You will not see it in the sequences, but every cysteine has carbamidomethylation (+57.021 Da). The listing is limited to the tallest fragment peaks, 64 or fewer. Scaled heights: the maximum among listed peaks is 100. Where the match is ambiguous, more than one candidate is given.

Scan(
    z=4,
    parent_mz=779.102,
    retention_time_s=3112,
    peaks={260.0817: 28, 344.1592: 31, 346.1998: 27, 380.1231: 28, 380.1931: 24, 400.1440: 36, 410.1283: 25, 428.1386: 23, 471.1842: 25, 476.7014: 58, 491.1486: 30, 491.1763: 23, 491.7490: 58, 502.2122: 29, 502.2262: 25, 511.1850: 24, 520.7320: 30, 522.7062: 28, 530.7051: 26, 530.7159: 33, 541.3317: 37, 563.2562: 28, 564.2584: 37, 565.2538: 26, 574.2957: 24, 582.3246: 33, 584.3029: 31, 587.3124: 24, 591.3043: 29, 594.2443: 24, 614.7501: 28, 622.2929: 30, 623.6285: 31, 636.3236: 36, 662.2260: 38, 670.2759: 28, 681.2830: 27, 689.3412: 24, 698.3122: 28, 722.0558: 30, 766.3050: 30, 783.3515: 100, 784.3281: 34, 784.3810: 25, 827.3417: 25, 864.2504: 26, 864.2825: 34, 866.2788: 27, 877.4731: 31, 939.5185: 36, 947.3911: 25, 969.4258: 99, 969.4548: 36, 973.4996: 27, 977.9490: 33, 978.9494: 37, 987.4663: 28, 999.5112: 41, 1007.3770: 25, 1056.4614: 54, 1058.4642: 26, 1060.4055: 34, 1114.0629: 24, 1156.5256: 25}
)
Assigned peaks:
  476.7014 y(8)-NH3(2+)
  491.1486 b(4)
  563.2562 y(5)
  766.3050 y(7)-NH3
  783.3515 y(7)
  864.2825 b(9)
  969.4258 y(8)
  977.9490 y(18)(2+)
  1056.4614 y(9)
  1060.4055 b(11)
Candidate: DSCQGDSGGPVVSN(+0.98)GELQGIVSWGYGCAQK, 0.50; alternatively DSCQGDSGGPVVSNGELQGIVSWGYGCAQK selected as M+1, 0.25; alternatively DSCQGDSGGPVVSNGELQ(+0.98)GIVSWGYGCAQK, 0.15
Source protein: Trypsin-2 (PRSS2, P07478)
Taxon: Homo sapiens

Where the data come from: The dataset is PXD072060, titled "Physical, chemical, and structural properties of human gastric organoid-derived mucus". The study covers Homo sapiens and Sus scrofa domesticus. Protein digestion was performed with trypsin. Data acquired on Bruker Daltonics timsTOF series.